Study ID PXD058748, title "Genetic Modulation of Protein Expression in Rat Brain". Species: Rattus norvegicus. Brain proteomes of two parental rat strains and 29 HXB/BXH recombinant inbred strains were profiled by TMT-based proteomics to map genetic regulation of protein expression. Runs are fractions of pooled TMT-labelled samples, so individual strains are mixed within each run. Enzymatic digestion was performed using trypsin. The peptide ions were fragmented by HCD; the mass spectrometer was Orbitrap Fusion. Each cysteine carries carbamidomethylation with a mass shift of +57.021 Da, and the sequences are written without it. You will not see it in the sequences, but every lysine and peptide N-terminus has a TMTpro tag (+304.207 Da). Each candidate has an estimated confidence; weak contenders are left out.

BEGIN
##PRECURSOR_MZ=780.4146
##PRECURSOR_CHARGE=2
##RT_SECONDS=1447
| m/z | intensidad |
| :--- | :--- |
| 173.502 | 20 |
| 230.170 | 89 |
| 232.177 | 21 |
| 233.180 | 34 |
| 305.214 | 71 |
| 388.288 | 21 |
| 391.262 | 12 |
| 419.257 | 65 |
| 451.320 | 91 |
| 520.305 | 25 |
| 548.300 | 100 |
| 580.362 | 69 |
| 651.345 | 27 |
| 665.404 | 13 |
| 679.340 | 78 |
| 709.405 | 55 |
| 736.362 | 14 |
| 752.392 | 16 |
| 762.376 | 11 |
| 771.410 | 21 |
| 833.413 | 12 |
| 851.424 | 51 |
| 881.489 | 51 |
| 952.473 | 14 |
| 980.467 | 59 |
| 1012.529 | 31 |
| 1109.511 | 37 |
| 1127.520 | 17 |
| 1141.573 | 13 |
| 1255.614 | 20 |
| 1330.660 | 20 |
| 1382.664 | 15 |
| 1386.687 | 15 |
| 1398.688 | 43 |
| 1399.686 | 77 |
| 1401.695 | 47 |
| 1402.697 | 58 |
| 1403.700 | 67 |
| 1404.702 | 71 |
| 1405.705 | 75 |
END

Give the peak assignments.
305.21,tag ion
391.26,a1
419.26,b1
451.32,y1
520.31,a2
548.30,b2
580.36,y2
651.35,a3
679.34,b3
709.41,y3
762.38,b4-H2O
771.41,precursor-H2O++
833.41,b5-H2O
851.42,b5
881.49,y5
952.47,a6
980.47,b6
1012.53,y6
1109.51,b7
1141.57,y7

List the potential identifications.
NEMTAEEK [firm]

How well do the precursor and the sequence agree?
Computed m/z 780.4152, giving -0.7 ppm error.

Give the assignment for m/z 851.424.
The peak at m/z 851.424 comes from b5, that is, the first 5 residues (NEMTA), charge 1+.

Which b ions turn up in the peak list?
b1, b2, b3, b5, b6 and b7.